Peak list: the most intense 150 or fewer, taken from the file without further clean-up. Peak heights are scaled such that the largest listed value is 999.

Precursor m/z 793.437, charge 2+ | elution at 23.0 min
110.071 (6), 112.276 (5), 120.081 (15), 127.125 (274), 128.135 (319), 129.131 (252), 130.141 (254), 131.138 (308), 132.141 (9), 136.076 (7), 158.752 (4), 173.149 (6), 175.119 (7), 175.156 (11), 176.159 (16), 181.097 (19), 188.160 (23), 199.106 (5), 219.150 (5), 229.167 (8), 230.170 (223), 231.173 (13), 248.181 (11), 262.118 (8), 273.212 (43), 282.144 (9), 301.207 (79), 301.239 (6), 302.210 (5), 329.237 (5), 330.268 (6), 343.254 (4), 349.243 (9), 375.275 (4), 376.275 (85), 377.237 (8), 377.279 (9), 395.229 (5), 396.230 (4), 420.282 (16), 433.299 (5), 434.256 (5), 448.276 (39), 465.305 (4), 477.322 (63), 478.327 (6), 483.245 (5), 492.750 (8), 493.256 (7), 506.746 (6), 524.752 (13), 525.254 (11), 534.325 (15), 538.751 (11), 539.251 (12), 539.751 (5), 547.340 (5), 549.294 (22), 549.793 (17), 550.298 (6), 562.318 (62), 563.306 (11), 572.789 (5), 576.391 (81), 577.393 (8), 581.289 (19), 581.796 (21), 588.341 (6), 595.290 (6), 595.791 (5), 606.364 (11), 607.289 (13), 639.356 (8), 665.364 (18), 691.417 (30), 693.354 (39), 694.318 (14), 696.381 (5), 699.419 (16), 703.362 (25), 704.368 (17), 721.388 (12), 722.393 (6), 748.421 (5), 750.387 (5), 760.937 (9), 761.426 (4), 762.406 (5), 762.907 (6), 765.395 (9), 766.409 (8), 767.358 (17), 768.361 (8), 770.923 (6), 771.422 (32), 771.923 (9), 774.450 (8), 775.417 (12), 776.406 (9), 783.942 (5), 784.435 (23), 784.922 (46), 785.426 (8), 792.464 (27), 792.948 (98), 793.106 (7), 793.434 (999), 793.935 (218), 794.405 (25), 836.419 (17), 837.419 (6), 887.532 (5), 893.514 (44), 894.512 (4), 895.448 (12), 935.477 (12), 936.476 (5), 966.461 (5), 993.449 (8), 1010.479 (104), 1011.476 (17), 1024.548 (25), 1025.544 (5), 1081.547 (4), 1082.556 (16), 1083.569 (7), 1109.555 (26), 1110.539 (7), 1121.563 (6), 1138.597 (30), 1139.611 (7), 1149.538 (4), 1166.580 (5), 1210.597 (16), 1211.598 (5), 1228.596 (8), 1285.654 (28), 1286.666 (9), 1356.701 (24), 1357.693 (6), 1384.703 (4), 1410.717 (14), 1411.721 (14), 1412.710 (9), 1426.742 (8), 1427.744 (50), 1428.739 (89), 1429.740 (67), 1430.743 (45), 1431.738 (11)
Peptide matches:
1) [TMT6plex]-AFNMTTDVTK[TMT6plex] 0.99
Modified residues: a TMT 6/10/11-plex tag on the N-terminus and a TMT 6/10/11-plex tag on K10 | Molecular formula: C64[13C]8H118N14[15N]2O21S | Calculated monoisotopic mass: 1584.8587 Da | Share of listed intensity explained: 75% | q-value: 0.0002 | Source protein: DNA-directed RNA polymerase subunit beta (POLR1B, A0A8V0Z9Q2) | Residues: 442-451 | Taxon: Gallus gallus | Observed mass: 1584.859 Da | Order not fixed by the main ion series: none
Peak assignments: [(120.081, "Imm-F"), (127.125, "reporter ion"), (128.135, "reporter ion"), (129.131, "reporter ion"), (130.141, "reporter ion"), (131.138, "reporter ion"), (132.141, "reporter ion M+1"), (230.170, "tag ion"), (231.173, "tag ion M+1"), (262.118, "internal FN"), (273.212, "a1"), (301.207, "b1"), (302.210, "b1 M+1"), (376.275, "y1"), (377.279, "y1 M+1"), (420.282, "a2"), (448.276, "b2"), (477.322, "y2"), (478.327, "y2 M+1"), (534.325, "a3"), (562.318, "b3"), (576.391, "y3"), (577.393, "y3 M+1"), (665.364, "a4"), (691.417, "y4"), (693.354, "b4"), (774.450, "y5-18"), (784.435, "prec-18(2+)"), (784.922, "prec-17(2+)"), (785.426, "prec-17(2+) M+1"), (793.434, "prec(2+)"), (793.935, "prec(2+) M+1"), (893.514, "y6"), (894.512, "y6 M+1"), (895.448, "b6"), (993.449, "b7-17"), (1010.479, "b7"), (1011.476, "b7 M+1"), (1024.548, "y7"), (1025.544, "y7 M+1"), (1081.547, "a8"), (1109.555, "b8"), (1121.563, "y8-17"), (1138.597, "y8"), (1210.597, "b9"), (1211.598, "b9 M+1"), (1285.654, "y9"), (1286.666, "y9 M+1")]

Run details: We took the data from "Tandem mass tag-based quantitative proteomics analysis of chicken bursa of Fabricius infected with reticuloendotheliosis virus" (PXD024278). Species: Gallus gallus. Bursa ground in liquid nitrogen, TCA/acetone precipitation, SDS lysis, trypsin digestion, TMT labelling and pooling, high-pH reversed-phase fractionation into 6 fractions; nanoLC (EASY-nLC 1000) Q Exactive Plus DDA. Sample conditions: strain: specific-pathogen-free chicken; material: bursa of Fabricius; fraction: 5. Proteins were subjected to digestion with trypsin. Instrument and fragmentation method: Q Exactive Plus, HCD.